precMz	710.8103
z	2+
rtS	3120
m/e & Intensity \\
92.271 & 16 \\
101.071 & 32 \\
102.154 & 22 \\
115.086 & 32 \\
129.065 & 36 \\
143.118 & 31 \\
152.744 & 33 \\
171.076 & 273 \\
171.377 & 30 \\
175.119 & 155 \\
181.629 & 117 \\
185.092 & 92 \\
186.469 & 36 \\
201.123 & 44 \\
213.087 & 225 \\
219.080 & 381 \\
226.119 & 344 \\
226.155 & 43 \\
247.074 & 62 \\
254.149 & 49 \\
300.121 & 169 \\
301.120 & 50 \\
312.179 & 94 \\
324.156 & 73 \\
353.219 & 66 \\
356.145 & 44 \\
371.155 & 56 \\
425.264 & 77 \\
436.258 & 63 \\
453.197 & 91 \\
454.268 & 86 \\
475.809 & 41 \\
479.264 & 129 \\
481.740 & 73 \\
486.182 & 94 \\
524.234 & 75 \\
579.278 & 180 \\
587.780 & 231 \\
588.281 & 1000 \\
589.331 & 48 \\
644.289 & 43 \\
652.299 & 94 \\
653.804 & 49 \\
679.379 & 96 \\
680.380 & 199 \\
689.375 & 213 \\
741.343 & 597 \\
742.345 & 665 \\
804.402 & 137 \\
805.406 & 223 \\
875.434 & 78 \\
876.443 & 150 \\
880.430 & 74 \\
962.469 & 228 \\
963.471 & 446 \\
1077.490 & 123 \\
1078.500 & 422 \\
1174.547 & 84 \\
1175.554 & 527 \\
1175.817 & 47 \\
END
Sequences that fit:
1) DMPDSADTYLHR, probability 0.99
Chemical formula: C59H89N17O22S
Theoretical neutral mass: 1419.6089 Da
Bonds covered: 9 of 11
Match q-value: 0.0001
Measured neutral mass: 1419.606 Da
Specificity: one end was not made by the enzyme
Residues the ladder does not order: D1-M2, T8-Y9
Matched peaks: {"y1": 175.119, "a2": 219.080, "b2": 247.074, "internal PDS": 300.121, "y2": 312.179, "internal PDSA": 371.155, "y3": 425.264, "y8++": 481.740, "internal PDSAD": 486.182, "y10++": 587.780, "y11-H2O++": 644.289, "y5": 689.375, "y6": 804.402, "y7": 875.434, "y8": 962.469, "y9": 1077.490, "y10": 1174.547}

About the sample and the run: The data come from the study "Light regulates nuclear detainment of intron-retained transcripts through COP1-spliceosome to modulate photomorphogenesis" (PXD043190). The sample under study is from Arabidopsis thaliana. Conditions of this sample: genotype: DCS1 overexpression (YFP tag); treatment: immunoprecipitation bait DCS1 (YFP tag). The digesting enzyme was trypsin. Recorded with HCD fragmentation (instrument: Orbitrap Fusion).